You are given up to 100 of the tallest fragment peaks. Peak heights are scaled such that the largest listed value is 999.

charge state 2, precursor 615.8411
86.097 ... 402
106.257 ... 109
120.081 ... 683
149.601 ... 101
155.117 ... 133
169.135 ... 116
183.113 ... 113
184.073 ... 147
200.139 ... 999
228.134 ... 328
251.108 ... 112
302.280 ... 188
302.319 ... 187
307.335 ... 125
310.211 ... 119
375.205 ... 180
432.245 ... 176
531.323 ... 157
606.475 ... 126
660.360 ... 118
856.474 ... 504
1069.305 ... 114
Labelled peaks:
432.245: y4
660.360: y6
856.474: y8
228.134: b2
375.205: b3
200.139: a2
310.211: internal PVL
86.097: Imm-L/I
120.081: Imm-F
Proposed peptide: NLFPVLDAVDK
Estimated confidence: 90%
Chemical formula: C57H91N13O17; Precursor error: +1.7 ppm; Bonds covered: 4 of 10; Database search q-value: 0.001; Source protein: ketol-acid reductoisomerase (NADP(+)) (G6F64_006512, A0A9P7BRH1); Protein positions: 125-135; Taxon: Rhizopus oryzae; Residues whose order the peaks leave open: N1-L2, P4-V5, L6-D7, A8-K11

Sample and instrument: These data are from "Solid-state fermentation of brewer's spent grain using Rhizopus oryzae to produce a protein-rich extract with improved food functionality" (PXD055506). Species in the dataset: Hordeum vulgare and Rhizopus arrhizus. Brewer's spent grain, a brewing side stream, was fermented in solid state with the edible fungus Rhizopus oryzae to make a protein-rich extract for food use. Proteomics characterised the protein composition of raw and fermented spent grain and of protein extracts made from fermented and non-fermented grain, including different fermentation times. Conditions of this sample: treatment: solid-state fermentation with Rhizopus oryzae; material: brewer's spent grain. The peptides result from digestion with trypsin. Acquisition: HCD on Q Exactive HF.